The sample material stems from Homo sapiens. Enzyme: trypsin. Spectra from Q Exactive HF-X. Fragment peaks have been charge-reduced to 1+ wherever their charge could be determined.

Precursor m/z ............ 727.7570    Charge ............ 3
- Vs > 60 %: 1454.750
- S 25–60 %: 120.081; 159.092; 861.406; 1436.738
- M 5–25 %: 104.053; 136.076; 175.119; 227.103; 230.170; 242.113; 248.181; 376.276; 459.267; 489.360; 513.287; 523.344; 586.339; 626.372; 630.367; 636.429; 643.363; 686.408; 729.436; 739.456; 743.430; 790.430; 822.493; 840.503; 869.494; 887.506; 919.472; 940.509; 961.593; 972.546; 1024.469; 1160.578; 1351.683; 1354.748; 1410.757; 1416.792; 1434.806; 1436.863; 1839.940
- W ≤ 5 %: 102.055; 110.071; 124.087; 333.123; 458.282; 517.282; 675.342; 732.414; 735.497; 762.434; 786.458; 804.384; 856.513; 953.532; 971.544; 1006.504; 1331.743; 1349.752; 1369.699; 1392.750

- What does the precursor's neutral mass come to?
  A neutral mass of 2180.249 Da follows from (m/z − 1.00728) × 3.

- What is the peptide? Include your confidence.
  [TMT6plex]-SAELVGTFVSPEVFLK[TMT6plex]
Confidence: 99%

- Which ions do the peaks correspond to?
  102.055: Imm-E, 120.081: Imm-F, 230.170: intact tag, 376.276: y1+, 489.360: y2+, 517.282: b3+, 630.367: b4+, 636.429: y3+, 729.436: b5+, 735.497: y4+, 786.458: b6+, 869.494: b7-H2O+, 887.506: b7+, 961.593: y6+

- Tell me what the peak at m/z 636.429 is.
  Peak m/z 636.429 -> y3+: the last 3 residues (FLK), charge 1+.

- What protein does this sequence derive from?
  Dynein axonemal assembly factor 5 (DNAAF5, Q86Y56), residues 423 to 438.

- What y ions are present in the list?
  y1, y2, y3, y4 and y6.